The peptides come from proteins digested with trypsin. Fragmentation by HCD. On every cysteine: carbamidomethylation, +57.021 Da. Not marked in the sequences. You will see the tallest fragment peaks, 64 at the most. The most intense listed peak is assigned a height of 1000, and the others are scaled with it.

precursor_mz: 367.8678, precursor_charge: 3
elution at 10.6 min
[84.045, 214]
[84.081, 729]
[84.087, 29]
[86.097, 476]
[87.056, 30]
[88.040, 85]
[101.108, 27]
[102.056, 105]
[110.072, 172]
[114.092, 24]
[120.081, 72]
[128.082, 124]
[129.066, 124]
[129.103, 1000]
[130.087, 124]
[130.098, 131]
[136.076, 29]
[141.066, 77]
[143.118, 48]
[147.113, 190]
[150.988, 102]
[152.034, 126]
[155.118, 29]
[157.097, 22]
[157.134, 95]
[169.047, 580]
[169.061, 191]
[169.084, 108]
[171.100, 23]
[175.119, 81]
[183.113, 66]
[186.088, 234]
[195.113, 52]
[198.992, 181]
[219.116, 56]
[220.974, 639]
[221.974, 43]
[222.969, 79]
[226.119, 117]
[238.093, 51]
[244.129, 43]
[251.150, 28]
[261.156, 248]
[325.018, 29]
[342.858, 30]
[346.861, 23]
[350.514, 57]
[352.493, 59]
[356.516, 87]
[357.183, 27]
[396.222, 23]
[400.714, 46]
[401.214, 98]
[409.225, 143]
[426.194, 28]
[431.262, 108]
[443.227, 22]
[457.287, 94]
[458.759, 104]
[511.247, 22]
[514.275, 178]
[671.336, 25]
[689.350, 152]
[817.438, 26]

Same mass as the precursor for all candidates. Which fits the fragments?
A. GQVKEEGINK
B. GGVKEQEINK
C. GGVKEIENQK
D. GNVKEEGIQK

Answer: A
Matched ions (b and y): 9 for A, 2 for B, 2 for C and 1 for D.

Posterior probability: 99%
Fragment annotation: 84.05 -> imm E-H2O, 84.08 -> imm K-NH3, 86.10 -> imm L/I, 87.06 -> imm N, 101.11 -> imm K, 102.06 -> imm E, 129.10 -> y(1)-H2O, 130.09 -> y(1)-NH3, 147.11 -> y(1), 169.06 -> b(2)-NH3, 186.09 -> b(2), 244.13 -> y(2)-NH3, 261.16 -> y(2), 396.22 -> b(4)-NH3, 400.71 -> y(7)-NH3++, 409.23 -> y(7)++, 431.26 -> y(4), 458.76 -> y(8)++, 514.28 -> y(9)-NH3++, 671.34 -> b(6), 689.35 -> y(6), 817.44 -> y(7)